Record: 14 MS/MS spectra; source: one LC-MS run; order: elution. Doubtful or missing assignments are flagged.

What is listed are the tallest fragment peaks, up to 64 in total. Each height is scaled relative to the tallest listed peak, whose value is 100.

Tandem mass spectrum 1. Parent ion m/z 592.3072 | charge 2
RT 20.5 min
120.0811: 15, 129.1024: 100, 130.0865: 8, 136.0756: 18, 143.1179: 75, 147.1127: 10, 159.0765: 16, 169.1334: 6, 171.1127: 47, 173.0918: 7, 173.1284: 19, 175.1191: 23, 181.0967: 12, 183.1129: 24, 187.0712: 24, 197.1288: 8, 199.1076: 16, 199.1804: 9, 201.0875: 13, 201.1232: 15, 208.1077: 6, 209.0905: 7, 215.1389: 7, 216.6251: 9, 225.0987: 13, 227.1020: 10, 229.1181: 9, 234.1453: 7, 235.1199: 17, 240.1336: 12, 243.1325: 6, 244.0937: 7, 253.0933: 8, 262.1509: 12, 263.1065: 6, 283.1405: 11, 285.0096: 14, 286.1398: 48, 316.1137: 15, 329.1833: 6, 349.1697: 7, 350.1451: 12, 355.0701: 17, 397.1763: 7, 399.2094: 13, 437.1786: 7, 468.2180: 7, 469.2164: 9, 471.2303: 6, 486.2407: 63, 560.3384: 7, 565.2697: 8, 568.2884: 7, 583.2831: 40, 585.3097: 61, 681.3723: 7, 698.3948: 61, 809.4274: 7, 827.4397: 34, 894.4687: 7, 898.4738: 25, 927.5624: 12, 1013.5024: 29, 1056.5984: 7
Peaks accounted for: y1 (175.1191); y2 (262.1509); y3 (399.2094); y4 (486.2407); y5 (585.3097); y6 (698.3948); y7 (827.4397); y8 (898.4738); y9 (1013.5024); b2 (171.1127); b3 (286.1398); y4-NH3 (469.2164); y5-NH3 (568.2884); y6-NH3 (681.3723); y7-H2O (809.4274); a2 (143.1179); int DA-CO (159.0765); int AE-CO (173.0918); int DA (187.0712); int AE (201.0875); int LD-CO (201.1232); int EL-CO (215.1389); int SH (225.0987); int LD (229.1181); int EL (243.1325); int DAE (316.1137)
Candidate: GLDAELVSHSR, 0.99
Explained intensity: 56%

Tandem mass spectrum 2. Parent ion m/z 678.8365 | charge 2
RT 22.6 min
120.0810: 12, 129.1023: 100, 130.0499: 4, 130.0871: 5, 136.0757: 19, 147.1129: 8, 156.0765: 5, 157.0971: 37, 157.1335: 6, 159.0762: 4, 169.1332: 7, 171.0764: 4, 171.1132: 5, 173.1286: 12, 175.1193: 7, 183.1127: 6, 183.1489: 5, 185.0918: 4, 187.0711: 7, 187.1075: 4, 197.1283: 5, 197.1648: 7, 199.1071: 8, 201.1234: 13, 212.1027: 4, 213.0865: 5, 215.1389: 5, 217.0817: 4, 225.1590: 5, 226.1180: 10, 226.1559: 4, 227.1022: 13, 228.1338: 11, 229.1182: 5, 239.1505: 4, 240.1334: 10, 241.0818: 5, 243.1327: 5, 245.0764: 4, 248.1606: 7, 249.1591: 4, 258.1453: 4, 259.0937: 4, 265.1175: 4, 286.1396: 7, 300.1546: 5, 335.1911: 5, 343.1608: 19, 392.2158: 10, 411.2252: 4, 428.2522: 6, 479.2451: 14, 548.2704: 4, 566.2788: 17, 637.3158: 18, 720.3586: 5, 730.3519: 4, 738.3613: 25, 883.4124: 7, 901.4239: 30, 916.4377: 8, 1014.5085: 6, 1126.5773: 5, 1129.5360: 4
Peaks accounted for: y1 (147.1129); y2 (248.1606); y3 (335.1911); y4 (392.2158); y5 (479.2451); y6 (566.2788); y7 (637.3158); y8 (738.3613); y9 (901.4239); y10 (1014.5085); y11 (1129.5360); b2 (157.0971); b3 (228.1338); b4 (343.1608); b7 (720.3586); y1-NH3 (130.0871); y6-H2O (548.2704); y9-H2O (883.4124); a2 (129.1023); int AS (159.0762); int VA (171.1132); int AD (187.0711); int DI-CO (201.1234); int DI (229.1182); int YT (265.1175); int VAD (286.1396); int ADI (300.1546); Imm-Y (136.0757)
Candidate: GVADIYTASSGSTK, 0.99
Explained intensity: 65%

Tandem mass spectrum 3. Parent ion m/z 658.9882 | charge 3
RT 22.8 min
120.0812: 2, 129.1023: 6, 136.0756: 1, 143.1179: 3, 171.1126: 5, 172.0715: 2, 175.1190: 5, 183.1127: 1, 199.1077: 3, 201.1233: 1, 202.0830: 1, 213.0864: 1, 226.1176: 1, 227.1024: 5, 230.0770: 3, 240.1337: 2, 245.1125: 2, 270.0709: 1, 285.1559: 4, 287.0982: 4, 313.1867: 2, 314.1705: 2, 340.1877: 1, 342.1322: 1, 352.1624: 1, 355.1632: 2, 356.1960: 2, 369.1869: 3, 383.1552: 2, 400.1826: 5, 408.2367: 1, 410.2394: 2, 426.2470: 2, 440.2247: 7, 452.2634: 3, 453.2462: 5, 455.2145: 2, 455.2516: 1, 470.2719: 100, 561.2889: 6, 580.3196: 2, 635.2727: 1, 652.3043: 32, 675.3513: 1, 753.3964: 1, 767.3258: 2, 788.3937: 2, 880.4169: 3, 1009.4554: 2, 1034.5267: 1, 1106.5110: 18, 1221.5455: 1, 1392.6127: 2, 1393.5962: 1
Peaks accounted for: y1 (175.1190); y4 (470.2719); y7 (753.3964); y8 2+ (455.2516); y10 2+ (561.2889); y12 2+ (675.3513); y14 2+ (788.3937); b2 (171.1126); b3 (285.1559); b4 (400.1826); y3-NH3 (356.1960); y4-H2O (452.2634); y4-NH3 (453.2462); b4-NH3 (383.1552); a2 (143.1179); int GN (172.0715); int PT (199.1077); int ND-CO (202.0830); int DP (213.0864); int PE (227.1024); int ND (230.0770); int GND (287.0982); int PEL (340.1877); int DPE (342.1322); int PDR (369.1869); int DRPA (440.2247); int DPEL (455.2145); int PDRPAD (652.3043)
Candidate: LGNDPELDPDRPADPPTR, 0.99
Explained intensity: 76%

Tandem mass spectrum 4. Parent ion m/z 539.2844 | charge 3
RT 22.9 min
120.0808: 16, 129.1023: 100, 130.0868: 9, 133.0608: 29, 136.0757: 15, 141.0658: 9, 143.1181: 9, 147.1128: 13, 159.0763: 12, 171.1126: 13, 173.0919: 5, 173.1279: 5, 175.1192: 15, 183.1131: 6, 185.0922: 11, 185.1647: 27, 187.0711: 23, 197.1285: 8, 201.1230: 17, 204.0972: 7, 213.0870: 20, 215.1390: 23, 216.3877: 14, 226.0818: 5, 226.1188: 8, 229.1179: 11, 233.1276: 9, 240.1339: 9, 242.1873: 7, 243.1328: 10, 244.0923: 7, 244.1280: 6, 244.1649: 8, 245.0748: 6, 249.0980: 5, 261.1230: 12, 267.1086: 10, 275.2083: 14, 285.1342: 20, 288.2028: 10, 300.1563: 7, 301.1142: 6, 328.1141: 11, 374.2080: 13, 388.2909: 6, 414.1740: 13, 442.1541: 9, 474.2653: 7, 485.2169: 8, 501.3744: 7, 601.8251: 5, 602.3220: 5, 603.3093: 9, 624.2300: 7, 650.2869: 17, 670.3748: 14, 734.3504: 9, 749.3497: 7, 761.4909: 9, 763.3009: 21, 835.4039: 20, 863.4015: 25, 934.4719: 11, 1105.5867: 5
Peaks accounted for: y1 (147.1128); y2 (275.2083); y3 (388.2909); y4 (501.3744); y6 (761.4909); y9 (1105.5867); y10 2+ (601.8251); b2 (171.1126); b3 (300.1563); y1-H2O (129.1023); y1-NH3 (130.0868); a2 (143.1181); Imm-Y (136.0757); y10 2+ isotope (602.3220)
Candidate: LGENPDDNPYIIKK, 0.90
Explained intensity: 27%

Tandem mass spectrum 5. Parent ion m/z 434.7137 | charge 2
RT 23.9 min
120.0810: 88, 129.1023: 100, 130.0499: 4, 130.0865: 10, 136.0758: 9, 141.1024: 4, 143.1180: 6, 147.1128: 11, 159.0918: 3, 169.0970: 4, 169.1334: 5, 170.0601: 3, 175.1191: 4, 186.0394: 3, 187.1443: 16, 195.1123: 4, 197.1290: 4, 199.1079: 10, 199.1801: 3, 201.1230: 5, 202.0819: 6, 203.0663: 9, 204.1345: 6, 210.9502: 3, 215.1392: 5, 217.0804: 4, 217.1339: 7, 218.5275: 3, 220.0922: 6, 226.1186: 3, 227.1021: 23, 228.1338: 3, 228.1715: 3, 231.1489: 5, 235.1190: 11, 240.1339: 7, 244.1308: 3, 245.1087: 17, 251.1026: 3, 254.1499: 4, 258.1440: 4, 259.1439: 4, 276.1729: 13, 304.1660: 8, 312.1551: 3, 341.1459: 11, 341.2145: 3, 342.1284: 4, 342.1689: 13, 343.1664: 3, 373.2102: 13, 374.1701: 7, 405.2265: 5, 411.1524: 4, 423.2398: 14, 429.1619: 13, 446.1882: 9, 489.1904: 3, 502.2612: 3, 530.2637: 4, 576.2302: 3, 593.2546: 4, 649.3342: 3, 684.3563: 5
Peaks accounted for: y2 (220.0922); y4 (446.1882); y5 (593.2546); b2 (276.1729); b3 (423.2398); b5 (649.3342); y2-H2O (202.0819); y2-NH3 (203.0663); y4-NH3 (429.1619); y5-NH3 (576.2302); b2-NH3 (259.1439); b3-H2O (405.2265); int PEN (341.1459); int FPE (374.1701); Imm-F (120.0810)
Candidate: FKFPENS, 0.65

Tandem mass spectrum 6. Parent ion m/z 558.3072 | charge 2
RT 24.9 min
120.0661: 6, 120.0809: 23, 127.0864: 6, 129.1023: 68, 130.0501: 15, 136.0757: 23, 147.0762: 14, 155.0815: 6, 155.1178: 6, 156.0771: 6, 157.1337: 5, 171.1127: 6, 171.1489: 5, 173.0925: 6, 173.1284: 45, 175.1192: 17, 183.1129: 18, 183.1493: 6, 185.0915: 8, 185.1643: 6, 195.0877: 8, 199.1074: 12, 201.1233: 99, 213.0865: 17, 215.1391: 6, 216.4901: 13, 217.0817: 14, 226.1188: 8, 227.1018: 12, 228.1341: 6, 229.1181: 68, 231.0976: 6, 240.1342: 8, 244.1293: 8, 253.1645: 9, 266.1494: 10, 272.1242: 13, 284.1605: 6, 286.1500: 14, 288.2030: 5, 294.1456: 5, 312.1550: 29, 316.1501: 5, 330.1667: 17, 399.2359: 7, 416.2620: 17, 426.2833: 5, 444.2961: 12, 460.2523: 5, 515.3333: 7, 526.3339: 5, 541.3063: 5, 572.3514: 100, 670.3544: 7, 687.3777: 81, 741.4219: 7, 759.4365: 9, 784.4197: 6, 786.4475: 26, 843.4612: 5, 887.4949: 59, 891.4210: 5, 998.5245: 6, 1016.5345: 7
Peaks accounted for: y1 (147.0762); y3 (416.2620); y4 (515.3333); y5 (572.3514); y6 (687.3777); y7 (786.4475); y8 (887.4949); y9 (1016.5345); b2 (229.1181); b3 (330.1667); y1-NH3 (130.0501); y2-NH3 (286.1500); y3-NH3 (399.2359); y6-NH3 (670.3544); y9-H2O (998.5245); b3-H2O (312.1550); a2 (201.1233); int ET-H2O (213.0865); int ET (231.0976); int VDG (272.1242); int TVD (316.1501); int GVLR (426.2833)
Candidate: VETVDGVLRQ, 0.99
Explained intensity: 58%

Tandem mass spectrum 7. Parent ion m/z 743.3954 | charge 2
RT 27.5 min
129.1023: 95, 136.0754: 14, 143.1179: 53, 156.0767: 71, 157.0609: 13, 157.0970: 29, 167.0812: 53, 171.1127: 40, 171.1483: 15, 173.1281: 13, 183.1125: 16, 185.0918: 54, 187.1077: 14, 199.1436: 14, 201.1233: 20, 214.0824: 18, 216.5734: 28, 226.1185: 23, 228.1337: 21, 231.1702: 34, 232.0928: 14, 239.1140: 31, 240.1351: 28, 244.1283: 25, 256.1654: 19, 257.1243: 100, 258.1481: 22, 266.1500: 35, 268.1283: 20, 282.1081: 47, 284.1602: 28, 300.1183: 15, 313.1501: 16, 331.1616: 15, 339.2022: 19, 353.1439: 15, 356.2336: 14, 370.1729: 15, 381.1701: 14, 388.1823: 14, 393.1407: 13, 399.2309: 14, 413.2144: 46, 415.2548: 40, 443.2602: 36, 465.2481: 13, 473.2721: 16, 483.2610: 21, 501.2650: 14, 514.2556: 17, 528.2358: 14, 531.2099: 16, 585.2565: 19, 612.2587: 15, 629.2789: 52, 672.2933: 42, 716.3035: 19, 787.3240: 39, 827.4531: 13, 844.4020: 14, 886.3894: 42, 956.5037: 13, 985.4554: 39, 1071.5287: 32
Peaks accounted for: y2 (231.1702); y4 (415.2548); b2 (228.1337); b4 (443.2602); b8 (827.4531); b9 (956.5037); b10 (1071.5287); b3-NH3 (339.2022)
Candidate: LNKSPSTVEDPSVL, 0.90
Explained intensity: 12%

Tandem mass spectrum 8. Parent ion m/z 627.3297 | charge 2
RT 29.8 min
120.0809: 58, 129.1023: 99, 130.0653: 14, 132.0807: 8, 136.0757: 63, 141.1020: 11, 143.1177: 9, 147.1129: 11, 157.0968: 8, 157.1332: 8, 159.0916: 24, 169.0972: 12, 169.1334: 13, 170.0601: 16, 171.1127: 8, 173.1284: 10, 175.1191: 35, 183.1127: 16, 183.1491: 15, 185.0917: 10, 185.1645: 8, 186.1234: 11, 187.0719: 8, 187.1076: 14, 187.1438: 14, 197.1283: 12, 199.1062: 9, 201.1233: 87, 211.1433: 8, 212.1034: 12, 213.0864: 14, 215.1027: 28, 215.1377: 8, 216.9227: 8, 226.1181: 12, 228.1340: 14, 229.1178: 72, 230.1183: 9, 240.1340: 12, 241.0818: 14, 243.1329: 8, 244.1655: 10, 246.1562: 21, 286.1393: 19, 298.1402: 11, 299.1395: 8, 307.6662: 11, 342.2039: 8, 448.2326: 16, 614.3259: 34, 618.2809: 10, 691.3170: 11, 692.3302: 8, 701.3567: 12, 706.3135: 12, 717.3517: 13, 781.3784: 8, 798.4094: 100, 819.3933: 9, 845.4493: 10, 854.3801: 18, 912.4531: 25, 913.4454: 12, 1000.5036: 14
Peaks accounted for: y1 (175.1191); y2 (246.1562); y6 (614.3259); y6 2+ (307.6662); y7 (701.3567); y8 (798.4094); y9 (912.4531); b2 (229.1178); b3 (342.2039); y8-NH3 (781.3784); a2 (201.1233); int PAA (240.1340)
Candidate: DLLNPSPAAEAR, 0.99
Explained intensity: 35%

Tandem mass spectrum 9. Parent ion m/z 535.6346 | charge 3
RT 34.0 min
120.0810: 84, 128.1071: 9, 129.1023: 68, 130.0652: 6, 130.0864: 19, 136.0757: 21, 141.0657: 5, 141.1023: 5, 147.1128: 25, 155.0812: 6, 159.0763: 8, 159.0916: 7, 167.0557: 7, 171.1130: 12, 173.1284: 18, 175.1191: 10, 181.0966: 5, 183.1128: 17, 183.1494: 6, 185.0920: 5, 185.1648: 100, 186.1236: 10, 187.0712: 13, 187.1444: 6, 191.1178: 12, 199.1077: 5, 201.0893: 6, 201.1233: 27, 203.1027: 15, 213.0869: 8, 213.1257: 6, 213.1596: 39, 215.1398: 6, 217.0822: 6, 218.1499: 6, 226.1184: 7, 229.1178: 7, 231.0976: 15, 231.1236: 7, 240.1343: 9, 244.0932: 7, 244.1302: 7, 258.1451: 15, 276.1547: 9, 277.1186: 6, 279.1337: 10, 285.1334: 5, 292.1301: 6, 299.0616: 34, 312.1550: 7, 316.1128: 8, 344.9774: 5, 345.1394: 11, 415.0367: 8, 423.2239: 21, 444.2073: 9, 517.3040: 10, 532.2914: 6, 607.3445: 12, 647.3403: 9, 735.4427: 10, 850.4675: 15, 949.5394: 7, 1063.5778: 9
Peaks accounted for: y1 (147.1128); y2 (276.1547); y3 (423.2239); y5 (607.3445); y6 (735.4427); y7 (850.4675); y8 (949.5394); y9 (1063.5778); y9 2+ (532.2914); y11 2+ (647.3403); b2 (213.1596); y1-H2O (129.1023); y1-NH3 (130.0864); y2-H2O (258.1451); a2 (185.1648); int VT-CO (173.1284); int VT-H2O (183.1128); int VT (201.1233); int TE-CO (203.1027); int TE-H2O (213.0869); int TE (231.0976); int EN (244.0932); int DK (244.1302); int FE (277.1186); int TEN (345.1394); int VTEN (444.2073); Imm-F (120.0810)
Candidate: VLVTENVDKAIFEK, 0.99
Explained intensity: 65%

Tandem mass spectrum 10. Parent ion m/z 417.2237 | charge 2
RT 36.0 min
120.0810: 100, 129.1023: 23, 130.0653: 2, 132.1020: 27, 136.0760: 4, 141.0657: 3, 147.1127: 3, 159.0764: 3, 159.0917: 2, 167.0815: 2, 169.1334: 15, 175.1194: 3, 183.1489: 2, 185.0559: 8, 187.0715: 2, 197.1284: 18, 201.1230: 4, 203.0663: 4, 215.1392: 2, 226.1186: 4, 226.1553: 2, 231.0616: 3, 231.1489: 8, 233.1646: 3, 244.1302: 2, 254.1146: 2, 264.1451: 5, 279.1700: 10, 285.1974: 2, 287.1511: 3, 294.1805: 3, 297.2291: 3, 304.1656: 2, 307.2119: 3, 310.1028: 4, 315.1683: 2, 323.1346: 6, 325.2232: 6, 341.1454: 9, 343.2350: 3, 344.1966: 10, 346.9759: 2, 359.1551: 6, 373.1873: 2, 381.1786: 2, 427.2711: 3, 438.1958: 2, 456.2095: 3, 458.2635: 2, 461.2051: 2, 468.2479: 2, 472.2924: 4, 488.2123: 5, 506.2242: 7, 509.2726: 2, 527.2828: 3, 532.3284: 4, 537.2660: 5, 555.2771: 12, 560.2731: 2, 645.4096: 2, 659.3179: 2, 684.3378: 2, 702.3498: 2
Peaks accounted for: y1 (132.1020); y2 (279.1700); b2 (231.0616); b3 (359.1551); b4 (456.2095); b5 (555.2771); b6 (702.3498); b3-H2O (341.1454); b4-H2O (438.1958); b5-H2O (537.2660); b6-H2O (684.3378); a2 (203.0663); a5 (527.2828); int PV-CO (169.1334); int PV (197.1284); int KP (226.1553); int DK (244.1302); int KPV (325.2232); int PVF (344.1966); int KPVF (472.2924); Imm-F (120.0810)
Candidate: DDKPVFL, 0.95
Explained intensity: 62%

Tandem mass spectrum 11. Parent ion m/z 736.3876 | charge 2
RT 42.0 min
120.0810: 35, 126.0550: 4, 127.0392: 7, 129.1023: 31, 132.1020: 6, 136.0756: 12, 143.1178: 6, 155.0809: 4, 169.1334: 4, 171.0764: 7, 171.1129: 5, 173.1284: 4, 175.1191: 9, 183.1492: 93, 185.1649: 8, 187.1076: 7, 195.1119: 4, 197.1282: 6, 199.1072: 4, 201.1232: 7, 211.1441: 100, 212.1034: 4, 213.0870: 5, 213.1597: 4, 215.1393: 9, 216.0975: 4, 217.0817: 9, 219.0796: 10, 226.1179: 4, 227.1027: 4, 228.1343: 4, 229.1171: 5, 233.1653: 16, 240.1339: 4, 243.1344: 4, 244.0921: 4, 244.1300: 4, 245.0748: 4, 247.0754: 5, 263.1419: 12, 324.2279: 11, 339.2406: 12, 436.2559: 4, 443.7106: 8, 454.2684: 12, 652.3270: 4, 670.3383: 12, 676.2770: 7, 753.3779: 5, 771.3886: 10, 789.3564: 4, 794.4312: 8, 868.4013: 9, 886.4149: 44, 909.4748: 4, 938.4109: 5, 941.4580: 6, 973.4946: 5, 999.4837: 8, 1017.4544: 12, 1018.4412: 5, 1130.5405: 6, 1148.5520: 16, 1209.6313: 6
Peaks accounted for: y1 (132.1020); y2 (263.1419); y8 (938.4109); y10 (1148.5520); b2 (211.1441); b3 (324.2279); b11 (1209.6313); y10-H2O (1130.5405); a2 (183.1492); int PLK (339.2406); int PLKD (454.2684); int PLKDSE (670.3383)
Candidate: IPIPLKDSETDML, 0.55

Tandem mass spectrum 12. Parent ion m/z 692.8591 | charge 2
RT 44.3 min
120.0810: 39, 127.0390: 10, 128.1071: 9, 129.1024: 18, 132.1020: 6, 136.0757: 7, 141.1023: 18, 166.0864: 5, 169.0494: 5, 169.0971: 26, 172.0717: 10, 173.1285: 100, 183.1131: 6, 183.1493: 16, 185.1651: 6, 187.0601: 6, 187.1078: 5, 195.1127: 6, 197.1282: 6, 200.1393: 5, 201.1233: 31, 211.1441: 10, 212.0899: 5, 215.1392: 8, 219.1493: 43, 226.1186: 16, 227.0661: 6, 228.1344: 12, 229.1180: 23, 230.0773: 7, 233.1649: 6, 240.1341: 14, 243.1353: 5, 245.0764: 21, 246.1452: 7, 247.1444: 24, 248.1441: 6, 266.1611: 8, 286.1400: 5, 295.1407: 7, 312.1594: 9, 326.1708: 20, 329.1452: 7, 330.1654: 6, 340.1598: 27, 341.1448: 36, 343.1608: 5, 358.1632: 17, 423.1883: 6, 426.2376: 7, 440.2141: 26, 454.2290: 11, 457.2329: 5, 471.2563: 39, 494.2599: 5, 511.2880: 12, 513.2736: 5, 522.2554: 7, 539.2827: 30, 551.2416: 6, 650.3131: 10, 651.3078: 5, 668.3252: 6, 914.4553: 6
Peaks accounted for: y1 (132.1020); y2 (246.1452); y5 (471.2563); b2 (247.1444); b8 (914.4553); y2-H2O (228.1344); y2-NH3 (229.1180); y3-NH3 (286.1400); y5-NH3 (454.2290); a2 (219.1493); int PAG (226.1186); int VEP (326.1708); int DNV (329.1452); int PAGN (340.1598); int IDN (343.1608); int PIDN (440.2141); int PIDNV (539.2827); Imm-F (120.0810)
Candidate: FVEPIDNVPAGNI, 0.75

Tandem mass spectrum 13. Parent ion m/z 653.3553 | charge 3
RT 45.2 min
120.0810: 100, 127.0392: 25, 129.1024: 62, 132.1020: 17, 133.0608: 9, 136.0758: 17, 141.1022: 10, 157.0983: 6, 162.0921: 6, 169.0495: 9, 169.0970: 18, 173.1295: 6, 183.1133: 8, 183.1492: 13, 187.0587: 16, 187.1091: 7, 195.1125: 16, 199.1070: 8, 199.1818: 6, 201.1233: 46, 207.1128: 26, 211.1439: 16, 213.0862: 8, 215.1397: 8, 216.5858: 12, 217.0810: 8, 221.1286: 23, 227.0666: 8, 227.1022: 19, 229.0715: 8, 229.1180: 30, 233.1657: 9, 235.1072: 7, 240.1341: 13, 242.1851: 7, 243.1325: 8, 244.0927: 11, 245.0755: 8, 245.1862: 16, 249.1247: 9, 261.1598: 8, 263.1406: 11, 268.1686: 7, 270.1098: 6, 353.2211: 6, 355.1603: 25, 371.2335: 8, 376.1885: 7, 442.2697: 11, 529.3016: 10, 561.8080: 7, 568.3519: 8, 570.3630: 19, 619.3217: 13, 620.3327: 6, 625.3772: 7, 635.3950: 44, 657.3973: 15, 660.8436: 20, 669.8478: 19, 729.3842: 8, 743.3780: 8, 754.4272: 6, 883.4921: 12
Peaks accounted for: y1 (132.1020); y2 (245.1862); b2 (242.1851); b3 (371.2335); b4 (442.2697); b5 (529.3016); b6 (657.3973); b8 (883.4921); b11 2+ (561.8080); b12 2+ (619.3217); b13 2+ (669.8478); b14 2+ (743.3780); b3-H2O (353.2211); b13-H2O 2+ (660.8436); int PAA (240.1341); int PAAD (355.1603); int FLD (376.1885); Imm-F (120.0810)
Candidate: KLEASKPEPAADTFLDLL, 0.99
Explained intensity: 33%

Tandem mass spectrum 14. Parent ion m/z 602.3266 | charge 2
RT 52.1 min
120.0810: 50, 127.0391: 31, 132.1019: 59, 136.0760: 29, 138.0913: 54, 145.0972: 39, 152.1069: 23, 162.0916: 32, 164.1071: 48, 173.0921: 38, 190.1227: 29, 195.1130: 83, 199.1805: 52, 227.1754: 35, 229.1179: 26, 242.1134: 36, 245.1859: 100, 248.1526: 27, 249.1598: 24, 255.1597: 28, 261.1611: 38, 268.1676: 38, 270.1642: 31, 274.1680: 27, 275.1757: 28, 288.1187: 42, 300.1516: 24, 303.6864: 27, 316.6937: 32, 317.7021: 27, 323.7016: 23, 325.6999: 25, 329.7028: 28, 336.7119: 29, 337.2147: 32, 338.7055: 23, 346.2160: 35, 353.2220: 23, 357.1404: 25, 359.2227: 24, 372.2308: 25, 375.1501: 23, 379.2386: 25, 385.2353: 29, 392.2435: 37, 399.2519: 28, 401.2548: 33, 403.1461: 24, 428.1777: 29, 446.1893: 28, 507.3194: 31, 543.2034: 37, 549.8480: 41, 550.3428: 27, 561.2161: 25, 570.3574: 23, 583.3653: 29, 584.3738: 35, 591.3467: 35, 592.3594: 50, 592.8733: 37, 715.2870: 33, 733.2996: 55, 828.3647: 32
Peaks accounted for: y1 (132.1019); y2 (245.1859); b2 (173.0921); b5 (446.1893); b8 (733.2996); y2-H2O (227.1754); b3-H2O (242.1134); b5-H2O (428.1777); b8-H2O (715.2870); a2 (145.0972); int ADT (288.1187); int TSAD (375.1501); int DTAD (403.1461)
Candidate: ATSADTADLLLL, 0.85
Explained intensity: 25%

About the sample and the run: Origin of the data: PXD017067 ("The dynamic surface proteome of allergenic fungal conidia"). The sample: organism: Alternaria alternata; material: resting conidia. Digestion protease: trypsin. The mass spectrometer was Q Exactive.